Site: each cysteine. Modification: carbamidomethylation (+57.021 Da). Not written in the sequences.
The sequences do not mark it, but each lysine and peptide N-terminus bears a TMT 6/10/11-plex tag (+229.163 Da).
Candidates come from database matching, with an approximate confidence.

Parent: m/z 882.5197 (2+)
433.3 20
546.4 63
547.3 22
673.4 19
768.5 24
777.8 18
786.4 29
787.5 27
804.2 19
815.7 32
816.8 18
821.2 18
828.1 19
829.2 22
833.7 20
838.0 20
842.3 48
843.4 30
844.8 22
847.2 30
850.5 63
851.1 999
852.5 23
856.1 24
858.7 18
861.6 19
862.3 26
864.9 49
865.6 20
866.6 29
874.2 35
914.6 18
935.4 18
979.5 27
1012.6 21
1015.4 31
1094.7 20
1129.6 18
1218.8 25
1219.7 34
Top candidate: TQLTIGM[Oxidation]LDLGK
ID confidence: 90%
PTMs: oxidation on M7
Elemental formula: C72[13C]8H140N16[15N]2O23S
Mass error: -1.1 ppm
Intensity explained: 9%
Protein: Collagen alpha-5(VI) chain (Col6a5, A6H584)
Precursor neutral mass: 1763.025 Da
Stretches of unproven order: T1-I5, G6-D9, G11-K12
Fragment matches:
433.3 20 y2
546.4 63 y3
547.3 22 y3 iso1
673.4 19 n/a
768.5 24 b5-H2O
777.8 18 n/a
786.4 29 b5
787.5 27 n/a
804.2 19 n/a
815.7 32 n/a
816.8 18 n/a
821.2 18 n/a
828.1 19 n/a
829.2 22 n/a
833.7 20 n/a
838.0 20 n/a
842.3 48 n/a
843.4 30 n/a
844.8 22 n/a
847.2 30 n/a
850.5 63 n/a
851.1 999 n/a
852.5 23 n/a
856.1 24 n/a
858.7 18 n/a
861.6 19 n/a
862.3 26 n/a
864.9 49 n/a
865.6 20 n/a
866.6 29 n/a
874.2 35 n/a
914.6 18 n/a
935.4 18 n/a
979.5 27 n/a
1012.6 21 n/a
1015.4 31 n/a
1094.7 20 n/a
1129.6 18 n/a
1218.8 25 b9
1219.7 34 n/a

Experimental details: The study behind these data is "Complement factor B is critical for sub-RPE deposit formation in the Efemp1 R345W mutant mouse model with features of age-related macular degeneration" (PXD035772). Source organism: Mus musculus. Enzyme used for proteolysis: trypsin. Spectra were acquired by CID fragmentation; the instrument was Orbitrap Fusion Lumos. Fragment masses are of low resolution, good to about 0.5 m/z.